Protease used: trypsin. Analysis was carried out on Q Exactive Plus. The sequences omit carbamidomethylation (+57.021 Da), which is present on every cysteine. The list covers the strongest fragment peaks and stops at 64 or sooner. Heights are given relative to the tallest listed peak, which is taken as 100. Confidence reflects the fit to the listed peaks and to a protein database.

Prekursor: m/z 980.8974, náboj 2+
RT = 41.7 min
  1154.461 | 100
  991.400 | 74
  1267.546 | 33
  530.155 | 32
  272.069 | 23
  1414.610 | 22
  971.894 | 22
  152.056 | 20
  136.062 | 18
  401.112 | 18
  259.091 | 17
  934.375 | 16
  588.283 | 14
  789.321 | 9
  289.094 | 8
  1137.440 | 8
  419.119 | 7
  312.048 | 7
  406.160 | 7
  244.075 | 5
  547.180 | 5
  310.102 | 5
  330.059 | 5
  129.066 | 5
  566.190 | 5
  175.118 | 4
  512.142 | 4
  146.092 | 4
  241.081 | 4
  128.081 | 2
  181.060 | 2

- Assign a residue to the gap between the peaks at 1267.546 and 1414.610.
  The peaks are 147.064 apart, matching phenylalanine (F) with residue mass 147.068.

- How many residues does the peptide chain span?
  It contains 16 residues.

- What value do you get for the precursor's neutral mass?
  Mass (neutral) 1959.780 Da, computed as (m/z − 1.00728) × 2.

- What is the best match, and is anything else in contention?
  - QCEEFIYGGCEGNQNR, probability 0.99

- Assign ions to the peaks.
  {"y1": 175.12, "y5": 588.28, "y8": 934.38, "y9": 991.40, "y10": 1154.46, "y11": 1267.55, "y12": 1414.61, "b2": 289.09, "b4": 547.18, "y10-NH3": 1137.44, "b2-NH3": 272.07, "b3-NH3": 401.11, "b4-NH3": 530.16, "b6-H2O": 789.32, "parent-H2O^2": 971.89, "internal EE-H2O": 241.08, "internal EE": 259.09, "internal EEF": 406.16, "internal CEE": 419.12, "internal CEEF": 566.19}

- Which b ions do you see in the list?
  b2 and b4.

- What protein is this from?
  Tissue factor pathway inhibitor (TFPI, P10646), residues 78 to 93.

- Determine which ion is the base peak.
  The peak at m/z 1154.461 is the ion y10, which here means the last 10 residues (YGGCEGNQNR), charge 1+.

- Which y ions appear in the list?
  y1, y5, y8, y9, y10, y11 and y12.